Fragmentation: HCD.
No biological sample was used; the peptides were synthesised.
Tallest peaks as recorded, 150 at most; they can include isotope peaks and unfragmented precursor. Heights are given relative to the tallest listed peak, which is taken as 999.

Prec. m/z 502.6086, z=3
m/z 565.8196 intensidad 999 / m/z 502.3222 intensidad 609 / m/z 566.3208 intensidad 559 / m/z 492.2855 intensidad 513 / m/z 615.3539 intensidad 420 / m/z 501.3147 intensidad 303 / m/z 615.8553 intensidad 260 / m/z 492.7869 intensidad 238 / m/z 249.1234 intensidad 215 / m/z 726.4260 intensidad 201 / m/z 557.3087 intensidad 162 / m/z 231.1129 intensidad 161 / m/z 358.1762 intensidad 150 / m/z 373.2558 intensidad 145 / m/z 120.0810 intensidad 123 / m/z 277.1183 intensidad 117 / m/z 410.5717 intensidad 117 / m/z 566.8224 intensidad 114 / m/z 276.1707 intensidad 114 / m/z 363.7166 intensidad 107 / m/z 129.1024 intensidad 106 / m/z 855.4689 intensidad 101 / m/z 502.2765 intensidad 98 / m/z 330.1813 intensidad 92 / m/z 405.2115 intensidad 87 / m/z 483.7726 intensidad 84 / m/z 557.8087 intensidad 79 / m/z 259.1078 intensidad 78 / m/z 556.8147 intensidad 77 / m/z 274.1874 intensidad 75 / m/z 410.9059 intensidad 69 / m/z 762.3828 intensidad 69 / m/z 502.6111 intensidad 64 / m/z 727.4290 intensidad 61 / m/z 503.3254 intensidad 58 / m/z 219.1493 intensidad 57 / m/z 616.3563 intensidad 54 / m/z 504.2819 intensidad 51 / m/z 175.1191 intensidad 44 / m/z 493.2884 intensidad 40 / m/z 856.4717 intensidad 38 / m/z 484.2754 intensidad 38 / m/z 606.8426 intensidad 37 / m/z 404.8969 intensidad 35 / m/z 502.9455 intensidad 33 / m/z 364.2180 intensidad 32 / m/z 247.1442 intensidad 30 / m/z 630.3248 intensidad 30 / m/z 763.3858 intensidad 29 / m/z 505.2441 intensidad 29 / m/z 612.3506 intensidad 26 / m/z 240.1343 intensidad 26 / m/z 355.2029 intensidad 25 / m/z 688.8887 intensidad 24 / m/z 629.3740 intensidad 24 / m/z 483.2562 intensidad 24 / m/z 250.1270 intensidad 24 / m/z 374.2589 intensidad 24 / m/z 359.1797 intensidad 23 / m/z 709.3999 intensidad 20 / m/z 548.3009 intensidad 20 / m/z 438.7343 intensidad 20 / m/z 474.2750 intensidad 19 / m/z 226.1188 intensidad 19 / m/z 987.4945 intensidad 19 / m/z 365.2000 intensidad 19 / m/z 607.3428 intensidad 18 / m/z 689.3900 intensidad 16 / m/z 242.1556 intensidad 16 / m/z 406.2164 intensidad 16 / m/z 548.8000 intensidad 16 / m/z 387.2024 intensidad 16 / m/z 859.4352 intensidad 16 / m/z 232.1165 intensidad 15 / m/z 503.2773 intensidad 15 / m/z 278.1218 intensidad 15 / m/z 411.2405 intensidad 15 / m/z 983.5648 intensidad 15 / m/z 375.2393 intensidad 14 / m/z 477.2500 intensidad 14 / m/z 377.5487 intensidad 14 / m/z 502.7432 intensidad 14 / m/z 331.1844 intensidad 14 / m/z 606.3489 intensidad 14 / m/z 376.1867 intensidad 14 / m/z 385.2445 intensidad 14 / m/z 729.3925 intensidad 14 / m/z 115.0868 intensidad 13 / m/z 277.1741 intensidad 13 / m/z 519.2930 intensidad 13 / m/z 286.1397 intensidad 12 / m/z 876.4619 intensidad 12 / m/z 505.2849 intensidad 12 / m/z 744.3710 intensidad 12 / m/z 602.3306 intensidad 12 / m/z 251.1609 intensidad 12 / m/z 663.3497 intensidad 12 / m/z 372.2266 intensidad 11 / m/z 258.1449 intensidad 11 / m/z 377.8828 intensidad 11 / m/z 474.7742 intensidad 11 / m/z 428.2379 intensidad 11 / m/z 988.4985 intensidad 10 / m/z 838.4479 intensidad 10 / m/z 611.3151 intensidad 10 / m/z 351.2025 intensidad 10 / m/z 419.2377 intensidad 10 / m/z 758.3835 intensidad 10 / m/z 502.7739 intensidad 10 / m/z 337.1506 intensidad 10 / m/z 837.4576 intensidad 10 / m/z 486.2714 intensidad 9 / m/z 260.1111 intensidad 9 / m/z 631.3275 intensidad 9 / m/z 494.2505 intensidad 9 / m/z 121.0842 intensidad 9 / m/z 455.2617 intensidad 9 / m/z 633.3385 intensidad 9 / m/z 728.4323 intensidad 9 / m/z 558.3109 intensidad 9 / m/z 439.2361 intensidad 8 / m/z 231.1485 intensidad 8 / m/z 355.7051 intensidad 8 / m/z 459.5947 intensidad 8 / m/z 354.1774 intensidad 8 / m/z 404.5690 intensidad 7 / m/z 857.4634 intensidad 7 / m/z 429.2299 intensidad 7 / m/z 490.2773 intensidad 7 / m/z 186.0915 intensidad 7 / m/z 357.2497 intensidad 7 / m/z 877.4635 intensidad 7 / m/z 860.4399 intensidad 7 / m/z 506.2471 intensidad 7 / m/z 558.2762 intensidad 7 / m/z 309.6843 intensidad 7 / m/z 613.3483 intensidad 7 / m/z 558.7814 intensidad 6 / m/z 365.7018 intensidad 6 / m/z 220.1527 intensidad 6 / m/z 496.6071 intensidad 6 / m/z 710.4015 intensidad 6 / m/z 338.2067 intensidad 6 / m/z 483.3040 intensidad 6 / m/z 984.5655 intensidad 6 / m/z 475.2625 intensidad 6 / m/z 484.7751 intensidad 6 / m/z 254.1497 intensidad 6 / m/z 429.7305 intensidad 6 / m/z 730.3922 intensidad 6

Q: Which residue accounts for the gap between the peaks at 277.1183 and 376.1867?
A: The step is 99.0684; valine (V) has residue mass 99.0684 and matches it.

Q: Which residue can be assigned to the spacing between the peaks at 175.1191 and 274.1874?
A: The interval measures 99.0683 and matches valine (V), residue mass 99.0684.

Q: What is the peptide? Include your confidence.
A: EFVFKEPQQVVR (confidence 99%)

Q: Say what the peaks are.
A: 120.0810: imm F | 121.0842: imm F isotope | 175.1191: y1 | 219.1493: FV-CO internal | 220.1527: FV-CO internal isotope | 226.1188: PQ internal | 240.1343: KE-H2O internal | 247.1442: FV internal | 249.1234: a2 | 250.1270: a2 isotope | 251.1609: y4^2+ | 258.1449: KE internal | 259.1078: b2-H2O | 260.1111: b2-H2O isotope | 274.1874: y2 | 276.1707: FK internal | 277.1183: b2 | 277.1741: FK internal isotope | 278.1218: b2 isotope | 354.1774: PQQ internal | 355.2029: y6-NH3^2+ | 355.7051: y6-NH3^2+ isotope | 358.1762: b3-H2O | 359.1797: b3-H2O isotope | 363.7166: y6^2+ | 364.2180: y6^2+ isotope | 373.2558: y3 | 374.2589: y3 isotope | 375.2393: VFK internal | 376.1867: b3 | 377.5487: y9^3+ | 377.8828: y9^3+ isotope | 387.2024: FKE-H2O internal | 405.2115: FKE internal | 406.2164: FKE internal isotope | 410.5717: y10^3+ | 410.9059: y10^3+ isotope | 411.2405: y10^3+ 2nd isotope | 428.2379: y7^2+ | 455.2617: QQVV internal | 459.5947: y11^3+ | 483.2562: KEPQ internal | 483.3040: y4-H2O | 483.7726: y8-NH3^2+ | 484.2754: y8-NH3^2+ isotope | 484.7751: y8-NH3^2+ 2nd isotope | 492.2855: y8^2+ | 492.7869: y8^2+ isotope | 493.2884: y8^2+ 2nd isotope | 494.2505: b8-H2O^2+ | 496.6071: precursor-H2O^3+ | 502.6111: precursor^3+ | 502.9455: precursor^3+ isotope | 503.2773: precursor^3+ 2nd isotope | 504.2819: VFKE internal | 505.2441: b4-H2O | 505.2849: VFKE internal isotope | 506.2471: b4-H2O isotope | 556.8147: y9-H2O^2+ | 557.3087: y9-NH3^2+ | 557.8087: y9-NH3^2+ isotope | 558.2762: b9-H2O^2+ | 558.3109: y9-NH3^2+ 2nd isotope | 558.7814: b9-H2O^2+ isotope | 565.8196: y9^2+ | 566.3208: y9^2+ isotope | 566.8224: y9^2+ 2nd isotope | 606.3489: y10-H2O^2+ | 606.8426: y10-NH3^2+ | 607.3428: y10-NH3^2+ isotope | 612.3506: y5-NH3 | 613.3483: y5-NH3 isotope | 615.3539: y10^2+ | 615.8553: y10^2+ isotope | 616.3563: y10^2+ 2nd isotope | 629.3740: y5 | 633.3385: b5-H2O | 688.8887: y11^2+ | 689.3900: y11^2+ isotope | 709.3999: y6-NH3 | 710.4015: y6-NH3 isotope | 726.4260: y6 | 727.4290: y6 isotope | 728.4323: y6 2nd isotope | 762.3828: b6-H2O | 763.3858: b6-H2O isotope | 837.4576: y7-H2O | 838.4479: y7-NH3 | 855.4689: y7 | 856.4717: y7 isotope | 859.4352: b7-H2O | 860.4399: b7-H2O isotope | 983.5648: y8 | 984.5655: y8 isotope | 987.4945: b8-H2O | 988.4985: b8-H2O isotope